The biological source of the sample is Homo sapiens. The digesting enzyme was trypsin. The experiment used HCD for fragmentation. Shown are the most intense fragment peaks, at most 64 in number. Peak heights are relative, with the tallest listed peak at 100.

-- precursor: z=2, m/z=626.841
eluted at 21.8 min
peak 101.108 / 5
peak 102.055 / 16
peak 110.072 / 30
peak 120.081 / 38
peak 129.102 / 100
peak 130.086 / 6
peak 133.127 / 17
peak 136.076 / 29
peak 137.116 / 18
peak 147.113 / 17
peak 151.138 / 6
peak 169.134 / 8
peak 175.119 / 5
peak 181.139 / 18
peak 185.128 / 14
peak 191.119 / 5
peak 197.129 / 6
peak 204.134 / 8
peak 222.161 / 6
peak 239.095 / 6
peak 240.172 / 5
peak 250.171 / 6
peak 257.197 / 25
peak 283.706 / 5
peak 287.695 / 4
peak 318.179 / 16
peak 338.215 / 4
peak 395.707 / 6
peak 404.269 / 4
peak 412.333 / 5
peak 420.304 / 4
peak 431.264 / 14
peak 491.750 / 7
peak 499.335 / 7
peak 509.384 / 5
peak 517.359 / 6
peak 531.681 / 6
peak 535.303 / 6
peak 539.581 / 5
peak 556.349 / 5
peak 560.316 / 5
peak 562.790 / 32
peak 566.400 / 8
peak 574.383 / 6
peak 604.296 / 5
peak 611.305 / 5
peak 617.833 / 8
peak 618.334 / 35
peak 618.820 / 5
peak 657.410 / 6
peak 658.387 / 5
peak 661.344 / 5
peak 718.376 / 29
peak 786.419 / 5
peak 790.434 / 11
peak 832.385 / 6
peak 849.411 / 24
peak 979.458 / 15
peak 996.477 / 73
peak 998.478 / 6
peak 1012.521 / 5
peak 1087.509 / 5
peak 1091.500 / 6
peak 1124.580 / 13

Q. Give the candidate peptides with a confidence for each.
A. KKFMGTELNGK (prob. 99%)

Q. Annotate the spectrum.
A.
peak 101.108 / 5 a1
peak 102.055 / 16 E immonium
peak 110.072 / 30 none
peak 120.081 / 38 F immonium
peak 129.102 / 100 y1-H2O
peak 130.086 / 6 y1-NH3
peak 133.127 / 17 none
peak 136.076 / 29 none
peak 137.116 / 18 none
peak 147.113 / 17 y1
peak 151.138 / 6 none
peak 169.134 / 8 none
peak 175.119 / 5 none
peak 181.139 / 18 none
peak 185.128 / 14 none
peak 191.119 / 5 none
peak 197.129 / 6 none
peak 204.134 / 8 y2
peak 222.161 / 6 none
peak 239.095 / 6 none
peak 240.172 / 5 b2-NH3
peak 250.171 / 6 none
peak 257.197 / 25 b2
peak 283.706 / 5 none
peak 287.695 / 4 none
peak 318.179 / 16 y3
peak 338.215 / 4 none
peak 395.707 / 6 none
peak 404.269 / 4 b3
peak 412.333 / 5 none
peak 420.304 / 4 none
peak 431.264 / 14 y4
peak 491.750 / 7 none
peak 499.335 / 7 none
peak 509.384 / 5 none
peak 517.359 / 6 none
peak 531.681 / 6 none
peak 535.303 / 6 b4
peak 539.581 / 5 none
peak 556.349 / 5 none
peak 560.316 / 5 none
peak 562.790 / 32 y10^2
peak 566.400 / 8 none
peak 574.383 / 6 none
peak 604.296 / 5 none
peak 611.305 / 5 none
peak 617.833 / 8 precursor-H2O^2
peak 618.334 / 35 precursor-NH3^2
peak 618.820 / 5 none
peak 657.410 / 6 none
peak 658.387 / 5 none
peak 661.344 / 5 y6
peak 718.376 / 29 y7
peak 786.419 / 5 none
peak 790.434 / 11 none
peak 832.385 / 6 y8-NH3
peak 849.411 / 24 y8
peak 979.458 / 15 y9-NH3
peak 996.477 / 73 y9
peak 998.478 / 6 none
peak 1012.521 / 5 none
peak 1087.509 / 5 none
peak 1091.500 / 6 none
peak 1124.580 / 13 y10

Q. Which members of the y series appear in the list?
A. y1, y2, y3, y4, y6, y7, y8, y9 and y10.

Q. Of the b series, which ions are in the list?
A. b2, b3 and b4.

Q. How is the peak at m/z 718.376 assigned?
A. At m/z 718.376 the ion is y7, which denotes the last 7 residues (GTELNGK), charge 1+.